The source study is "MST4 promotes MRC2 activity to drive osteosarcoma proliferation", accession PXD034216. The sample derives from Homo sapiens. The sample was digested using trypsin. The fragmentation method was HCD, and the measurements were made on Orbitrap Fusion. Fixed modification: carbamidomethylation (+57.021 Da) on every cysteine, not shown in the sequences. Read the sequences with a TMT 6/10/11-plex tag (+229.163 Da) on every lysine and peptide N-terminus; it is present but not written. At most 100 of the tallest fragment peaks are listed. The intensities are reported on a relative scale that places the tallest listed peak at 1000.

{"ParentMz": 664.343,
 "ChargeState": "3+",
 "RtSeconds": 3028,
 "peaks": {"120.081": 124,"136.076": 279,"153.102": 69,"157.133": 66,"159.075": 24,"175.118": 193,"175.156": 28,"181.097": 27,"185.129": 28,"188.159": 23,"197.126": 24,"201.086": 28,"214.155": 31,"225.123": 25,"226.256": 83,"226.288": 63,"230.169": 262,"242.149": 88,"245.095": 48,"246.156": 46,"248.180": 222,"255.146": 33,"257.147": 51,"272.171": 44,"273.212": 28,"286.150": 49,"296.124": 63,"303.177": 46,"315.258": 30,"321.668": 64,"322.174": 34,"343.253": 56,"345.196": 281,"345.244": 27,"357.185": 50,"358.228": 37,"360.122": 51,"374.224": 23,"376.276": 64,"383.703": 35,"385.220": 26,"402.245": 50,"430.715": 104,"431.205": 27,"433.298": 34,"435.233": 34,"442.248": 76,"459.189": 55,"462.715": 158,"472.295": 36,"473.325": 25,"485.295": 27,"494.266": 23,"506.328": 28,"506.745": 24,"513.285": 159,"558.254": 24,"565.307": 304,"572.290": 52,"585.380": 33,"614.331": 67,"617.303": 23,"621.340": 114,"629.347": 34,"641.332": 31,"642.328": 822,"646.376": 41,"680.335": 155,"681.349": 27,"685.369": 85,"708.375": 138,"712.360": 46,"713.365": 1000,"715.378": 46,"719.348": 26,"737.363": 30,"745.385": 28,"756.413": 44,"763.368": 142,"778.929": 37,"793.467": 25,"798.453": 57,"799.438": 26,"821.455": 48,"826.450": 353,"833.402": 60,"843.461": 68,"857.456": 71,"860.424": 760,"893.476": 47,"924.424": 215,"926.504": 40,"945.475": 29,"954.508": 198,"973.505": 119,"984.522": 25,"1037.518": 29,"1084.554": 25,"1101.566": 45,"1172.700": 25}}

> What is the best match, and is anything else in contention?
1. DPAEALQLPM[+15.9949]DYVQR: 99%

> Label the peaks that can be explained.
b5 713.365 | b4 642.328 | y7-CH4SO 860.424 | b6 826.450 | y4 565.307 | b1 345.196 | imm. Y 136.076 | intact tag 230.169 | y7 924.424 | b7 954.508 | y1 175.118 | b3 513.285 | y7(2+) 462.715 | y5 680.335 | y6-CH4SO 763.368 | y8-CH4SO 973.505 | y7-CH4SO(2+) 430.715 | int(LQ) 242.149 | a5 685.369 | b2 442.248 | a4 614.331 | int(AL-CO) 157.133 | a6 798.453 | int(PM[+15.9949]D) 360.122 | y3 402.245 | y2-NH3 286.150 | int(PM[+15.9949]) 245.095 | y2 303.177 | y9-CH4SO 1101.566 | int(LQ-CO) 214.155 | int(AL) 185.129 | int(AE) 201.086 | a3 485.295 | y3-NH3 385.220

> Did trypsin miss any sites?
There are none.

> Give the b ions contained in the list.
b1, b2, b3, b4, b5, b6 and b7.

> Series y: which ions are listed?
y1, y2, y3, y4, y5 and y7.